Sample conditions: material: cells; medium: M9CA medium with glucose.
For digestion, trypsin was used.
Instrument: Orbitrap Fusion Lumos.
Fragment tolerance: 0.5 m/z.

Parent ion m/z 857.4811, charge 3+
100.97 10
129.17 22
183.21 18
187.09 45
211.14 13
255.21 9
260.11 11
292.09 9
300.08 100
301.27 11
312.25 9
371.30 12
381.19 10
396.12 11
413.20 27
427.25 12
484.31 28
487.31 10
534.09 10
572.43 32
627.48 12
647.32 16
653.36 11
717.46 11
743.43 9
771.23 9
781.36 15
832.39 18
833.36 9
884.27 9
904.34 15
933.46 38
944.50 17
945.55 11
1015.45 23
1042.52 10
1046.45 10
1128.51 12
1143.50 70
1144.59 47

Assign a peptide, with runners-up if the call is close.
DALLAYKPGILSGQPLTDMVNLLK
Confidence: 0.99

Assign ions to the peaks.
187.09: b2 or y3^2, 260.11: y2, 300.08: b3, 413.20: b4, 484.31: b5, 487.31: y4, 572.43: y10^2, 647.32: b6, 717.46: y6, 832.39: y7, 833.36: y7 iso1, 933.46: y8, 1042.52: b10 or b20^2, 1046.45: y9, 1143.50: y10, 1144.59: y10 iso1

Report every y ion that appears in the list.
y2, y4, y6, y7, y8, y9 and y10.

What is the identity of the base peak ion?
The peak at m/z 300.08 is b3: the first 3 residues (DAL), charge 1+.